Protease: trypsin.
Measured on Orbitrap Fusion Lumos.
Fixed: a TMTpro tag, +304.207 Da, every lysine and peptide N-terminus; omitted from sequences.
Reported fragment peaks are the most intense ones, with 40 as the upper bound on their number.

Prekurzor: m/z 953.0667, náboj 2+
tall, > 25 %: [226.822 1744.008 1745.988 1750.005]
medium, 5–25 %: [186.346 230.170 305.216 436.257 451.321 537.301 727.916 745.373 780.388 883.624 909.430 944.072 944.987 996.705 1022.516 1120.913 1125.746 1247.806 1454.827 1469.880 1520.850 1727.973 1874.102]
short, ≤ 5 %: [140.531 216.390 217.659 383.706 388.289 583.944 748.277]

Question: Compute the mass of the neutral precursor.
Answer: 1904.119 Da, calculated as (m/z − 1.00728) × 2.

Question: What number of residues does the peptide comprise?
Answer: It has 8 residues.

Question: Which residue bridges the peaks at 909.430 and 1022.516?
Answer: Between the peaks lies a gap of 113.086, matching leucine or isoleucine (L/I), for which the residue mass is 113.084.

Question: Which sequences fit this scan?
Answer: MTQDELKK
ID confidence: 99%

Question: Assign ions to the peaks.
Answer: 305.216 [intact tag], 436.257 [b(1)], 451.321 [y(1)], 537.301 [b(2)], 727.916 [b(7)(2+)], 780.388 [b(4)], 883.624 [y(2)], 909.430 [b(5)], 944.072 [precursor-18(2+)], 996.705 [y(3)], 1022.516 [b(6)], 1125.746 [y(4)], 1454.827 [b(7)], 1469.880 [y(7)]

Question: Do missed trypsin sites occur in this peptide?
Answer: Count: 1. Location: after K7.